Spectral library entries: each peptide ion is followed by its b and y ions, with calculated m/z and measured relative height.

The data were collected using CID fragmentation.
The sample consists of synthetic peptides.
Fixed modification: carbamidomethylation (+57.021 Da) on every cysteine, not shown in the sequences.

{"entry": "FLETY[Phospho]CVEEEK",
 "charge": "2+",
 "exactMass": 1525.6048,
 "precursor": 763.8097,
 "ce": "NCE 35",
 "Mz": [1380.506,1379.544,1266.460,1251.464,1137.417,1122.421,1036.369,993.379,894.310,793.340,734.280,690.275,633.733,633.309,569.212,534.241,518.688,491.250,405.198,390.202,317.158,276.155,261.160],
 "abundance": [9,2,24,11,100,14,43,11,3,37,13,24,13,45,8,41,5,7,20,18,1,9,21],
 "ann": ["b(10)","y(10)","y(9)","b(9)","y(8)","b(8)","y(7)","b(7)","b(6)","y(6)","b(5)","y(10)++","y(9)++","y(5)","y(8)++","y(4)","y(7)++","b(4)","y(3)","b(3)","y(5)++","y(2)","b(2)"]}

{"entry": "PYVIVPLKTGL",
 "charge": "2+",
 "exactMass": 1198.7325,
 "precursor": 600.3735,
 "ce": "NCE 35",
 "Mz": [1102.687,1068.645,1011.624,939.624,910.576,840.555,782.481,727.471,669.397,628.403,572.344,551.847,534.826,531.350,506.315,473.276,470.315,418.266,360.192,261.123],
 "abundance": [2,2,2,30,4,32,2,37,1,100,70,3,7,4,3,28,4,3,29,18],
 "ann": ["y(10)","b(10)","b(9)","y(9)","b(8)","y(8)","b(7)","y(7)","b(6)","y(6)","b(5)","y(10)++","b(10)++","y(5)","b(9)++","b(4)","y(9)++","y(4)","b(3)","b(2)"]}

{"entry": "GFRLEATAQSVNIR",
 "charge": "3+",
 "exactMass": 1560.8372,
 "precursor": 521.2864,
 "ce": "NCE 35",
 "Mz": [974.505,846.447,787.442,775.410,716.405,694.370,674.362,637.828,603.325,601.330,588.346,580.807,531.272,501.314,487.756,480.267,474.282,444.749,423.727,402.246,394.225,388.208,361.198,358.706,337.685,294.677,288.203,251.161,201.627,175.119],
 "abundance": [4,28,6,25,63,15,21,7,12,7,100,24,28,64,61,7,4,6,88,45,16,15,3,22,1,6,10,3,1,6],
 "ann": ["b(9)","b(8)","y(7)","b(7)","y(6)","b(13)++","b(6)","b(12)++","b(5)","y(11)++","y(5)","b(11)++","b(10)++","y(4)","b(9)++","y(9)++","b(4)","y(8)++","b(8)++","y(3)","y(7)++","b(7)++","b(3)","y(6)++","b(6)++","y(5)++","y(2)","y(4)++","y(3)++","y(1)"]}

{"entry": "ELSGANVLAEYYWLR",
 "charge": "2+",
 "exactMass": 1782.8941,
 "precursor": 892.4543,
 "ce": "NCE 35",
 "Mz": [1654.859,1609.790,1541.775,1496.706,1454.743,1397.721,1326.684,1310.626,1212.641,1147.563,1113.573,1000.489,984.500,929.452,855.457,827.933,800.409,784.420,771.391,727.875,699.364,671.336,663.846,637.346,572.267,557.290,500.748,474.282,458.225,387.187,330.166,288.203],
 "abundance": [1,4,3,7,4,2,24,19,15,10,100,79,13,48,29,10,38,20,17,3,3,17,5,36,4,2,1,22,6,2,2,4],
 "ann": ["y(14)","b(14)","y(13)","b(13)","y(12)","y(11)","y(10)","b(12)","y(9)","b(11)","y(8)","y(7)","b(10)","y(6)","b(9)","y(14)++","y(5)","b(8)","y(13)++","y(12)++","y(11)++","b(7)","y(10)++","y(4)","b(6)","y(8)++","y(7)++","y(3)","b(5)","b(4)","b(3)","y(2)"]}

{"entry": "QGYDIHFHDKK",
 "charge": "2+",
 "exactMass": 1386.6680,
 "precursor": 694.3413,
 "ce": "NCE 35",
 "Mz": [1113.475,924.505,811.421,674.362,630.312,621.289,462.756,275.208],
 "abundance": [100,67,67,33,100,67,100,100],
 "ann": ["b(9)","y(7)","y(6)","y(5)","y(10)++","b(10)++","y(7)++","y(2)"]}

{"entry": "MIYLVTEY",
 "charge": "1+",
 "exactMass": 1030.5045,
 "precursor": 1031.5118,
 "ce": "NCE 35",
 "Mz": [900.471,850.438,787.387,721.395,624.324,620.348,521.279,511.240,412.171,408.195],
 "abundance": [2,100,11,24,12,70,23,7,2,20],
 "ann": ["y(7)","b(7)","y(6)","b(6)","y(5)","b(5)","b(4)","y(4)","y(3)","b(3)"]}

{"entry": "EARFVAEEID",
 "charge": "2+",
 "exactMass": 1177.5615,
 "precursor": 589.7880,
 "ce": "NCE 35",
 "Mz": [1045.531,978.489,932.447,822.388,803.405,675.320,674.362,603.325,576.251,525.267,523.269,505.214,504.257,489.748,466.727,402.206,376.171,357.188,247.129,201.087],
 "abundance": [2,1,62,2,21,6,10,13,9,7,100,8,3,3,56,2,11,5,11,2],
 "ann": ["b(9)","y(8)","b(8)","y(7)","b(7)","y(6)","b(6)","b(5)","y(5)","y(9)++","b(9)++","y(4)","b(4)","y(8)++","b(8)++","b(7)++","y(3)","b(3)","y(2)","b(2)"]}

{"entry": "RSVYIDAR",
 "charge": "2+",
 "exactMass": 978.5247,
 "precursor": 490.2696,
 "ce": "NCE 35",
 "Mz": [823.431,805.420,736.399,734.383,246.156,175.119],
 "abundance": [2,1,1,100,73,3],
 "ann": ["y(7)","b(7)","y(6)","b(6)","y(2)","y(1)"]}

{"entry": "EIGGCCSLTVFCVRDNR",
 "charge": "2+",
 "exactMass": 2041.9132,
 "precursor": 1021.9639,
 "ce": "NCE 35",
 "Mz": [1754.766,957.443,900.901,289.162],
 "abundance": [100,79,7,14],
 "ann": ["b(15)","y(16)++","y(15)++","y(2)"]}

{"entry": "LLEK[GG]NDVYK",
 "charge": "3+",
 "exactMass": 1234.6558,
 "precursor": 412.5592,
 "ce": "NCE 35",
 "Mz": [638.314,598.356,561.793,545.282,524.271,505.251,463.751,440.730,356.218,319.661,310.176,299.682,262.639,227.175,147.113],
 "abundance": [8,2,86,2,13,100,10,12,9,3,23,6,1,30,7],
 "ann": ["y(5)","b(4)","y(8)++","b(8)++","y(4)","y(7)++","b(7)++","y(6)++","b(3)","y(5)++","y(2)","b(4)++","y(4)++","b(2)","y(1)"]}